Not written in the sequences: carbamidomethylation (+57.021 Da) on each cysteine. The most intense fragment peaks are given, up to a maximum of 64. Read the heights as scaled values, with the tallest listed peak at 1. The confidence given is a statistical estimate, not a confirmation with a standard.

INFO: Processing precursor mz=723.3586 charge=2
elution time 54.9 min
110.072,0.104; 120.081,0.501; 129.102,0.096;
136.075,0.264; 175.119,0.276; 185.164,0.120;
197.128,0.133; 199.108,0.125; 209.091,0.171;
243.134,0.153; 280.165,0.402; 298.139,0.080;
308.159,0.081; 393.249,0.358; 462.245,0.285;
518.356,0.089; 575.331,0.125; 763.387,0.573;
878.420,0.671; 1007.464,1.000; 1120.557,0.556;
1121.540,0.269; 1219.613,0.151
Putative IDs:
  EPVLEDGMLTWR [confident]
Calculated monoisotopic mass: 1444.7021 Da; Matched intensity: 65%; Species: Caulobacter vibrioides; Measured neutral mass: 1444.703 Da; Order taken from the database: E1-P2, G7-M8, T10-W11
Annotated peaks: 175.12 = y1 | 462.25 = y3 | 575.33 = y4 | 763.39 = y6 | 878.42 = y7 | 1007.46 = y8 | 1120.56 = y9 | 1219.61 = y10 | 209.09 = b2-H2O | 308.16 = b3-H2O | 199.11 = a2 | 197.13 = int(PV) | 243.13 = int(LE)

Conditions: Derived from Caulobacter vibrioides. Sample conditions: strain: NA1000 derivative; material: cells; extract: anti-FLAG co-immunoprecipitation after formaldehyde crosslinking. Proteolytic enzyme: trypsin. Peptides were fragmented with HCD and the spectra were recorded on Q Exactive Plus.